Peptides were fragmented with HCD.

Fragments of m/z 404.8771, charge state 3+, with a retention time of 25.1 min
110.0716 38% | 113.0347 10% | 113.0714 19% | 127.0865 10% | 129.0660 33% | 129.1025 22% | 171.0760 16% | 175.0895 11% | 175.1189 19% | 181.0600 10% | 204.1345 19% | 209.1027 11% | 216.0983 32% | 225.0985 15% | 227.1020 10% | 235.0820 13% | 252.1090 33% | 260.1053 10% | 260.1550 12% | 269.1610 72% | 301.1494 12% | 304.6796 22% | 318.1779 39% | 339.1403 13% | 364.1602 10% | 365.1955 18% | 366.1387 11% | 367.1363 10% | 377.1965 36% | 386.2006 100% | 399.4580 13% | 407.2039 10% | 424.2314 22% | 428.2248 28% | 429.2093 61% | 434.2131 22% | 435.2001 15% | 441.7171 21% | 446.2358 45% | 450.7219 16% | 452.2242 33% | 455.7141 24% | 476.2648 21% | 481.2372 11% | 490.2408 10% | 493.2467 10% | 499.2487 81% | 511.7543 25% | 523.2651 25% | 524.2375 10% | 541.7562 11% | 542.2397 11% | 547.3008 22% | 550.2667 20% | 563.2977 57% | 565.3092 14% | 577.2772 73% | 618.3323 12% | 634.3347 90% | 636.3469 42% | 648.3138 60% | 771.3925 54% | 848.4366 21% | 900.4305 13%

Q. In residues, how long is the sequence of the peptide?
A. 11 residues.

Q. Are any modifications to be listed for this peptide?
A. No.

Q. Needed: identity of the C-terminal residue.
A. That is lysine (K).

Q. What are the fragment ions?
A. 204.1345 y2, 318.1779 y3, 446.2358 y4, 577.2772 y5, 648.3138 y6, 848.4366 y8, 493.2467 y9^2, 550.2667 y10^2, 365.1955 b3, 452.2242 b4, 565.3092 b5, 636.3469 b6, 129.1025 y1-H2O, 301.1494 y3-NH3, 428.2248 y4-H2O, 429.2093 y4-NH3, 541.7562 y10-NH3^2, 434.2131 b4-H2O, 435.2001 b4-NH3, 547.3008 b5-H2O, 618.3323 b6-H2O, 424.2314 a4, 339.1403 NHS internal, 110.0716 H immonium

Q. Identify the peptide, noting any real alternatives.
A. INHSIAMQNGK, 0.99

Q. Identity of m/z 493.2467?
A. The ion at m/z 493.2467 is y9^2, corresponding to the last 9 residues (HSIAMQNGK), charge 2+.

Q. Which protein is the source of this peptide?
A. Myozenin-2 (MYOZ2, Q9NPC6), residues 81 to 91.

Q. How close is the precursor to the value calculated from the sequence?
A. With a calculated m/z of 404.8766, the error comes to +1.1 ppm.

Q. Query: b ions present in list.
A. b3, b4, b5 and b6.